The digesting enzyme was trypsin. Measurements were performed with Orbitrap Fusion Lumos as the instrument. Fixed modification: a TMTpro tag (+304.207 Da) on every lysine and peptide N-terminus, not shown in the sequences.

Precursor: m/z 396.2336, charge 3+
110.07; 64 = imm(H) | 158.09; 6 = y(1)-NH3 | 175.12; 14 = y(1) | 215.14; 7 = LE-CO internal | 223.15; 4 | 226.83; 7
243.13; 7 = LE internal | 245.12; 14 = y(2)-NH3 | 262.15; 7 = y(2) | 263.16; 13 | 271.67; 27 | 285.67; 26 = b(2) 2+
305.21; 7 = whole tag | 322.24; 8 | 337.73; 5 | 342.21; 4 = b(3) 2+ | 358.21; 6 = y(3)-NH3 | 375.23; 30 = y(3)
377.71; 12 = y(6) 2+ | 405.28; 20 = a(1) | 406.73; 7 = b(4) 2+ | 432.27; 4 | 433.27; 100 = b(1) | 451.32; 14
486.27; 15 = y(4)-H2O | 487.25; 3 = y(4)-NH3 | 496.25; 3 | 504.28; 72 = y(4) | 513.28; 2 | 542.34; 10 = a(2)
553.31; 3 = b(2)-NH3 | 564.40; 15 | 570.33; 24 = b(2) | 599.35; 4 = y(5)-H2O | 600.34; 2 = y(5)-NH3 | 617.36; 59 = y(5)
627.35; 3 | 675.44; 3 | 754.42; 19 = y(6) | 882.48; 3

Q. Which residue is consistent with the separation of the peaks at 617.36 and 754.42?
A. Observed 137.06, residue mass 137.06, matched to histidine (H).

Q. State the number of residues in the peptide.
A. The peptide has 7 residues.

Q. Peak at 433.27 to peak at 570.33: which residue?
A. With a residue mass of 137.06, histidine (H) matches the gap of 137.06.

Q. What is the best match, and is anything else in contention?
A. QHLELSR
Conf.: firm, 99%

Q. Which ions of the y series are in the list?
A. y1, y2, y3, y4, y5 and y6.

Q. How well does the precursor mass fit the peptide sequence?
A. A theoretical m/z of 396.2336 puts the error at -0.1 ppm.

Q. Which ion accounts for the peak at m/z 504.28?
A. The ion y(4) accounts for m/z 504.28: the last 4 residues (ELSR), charge 1+.

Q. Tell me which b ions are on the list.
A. b1, b2, b3 and b4.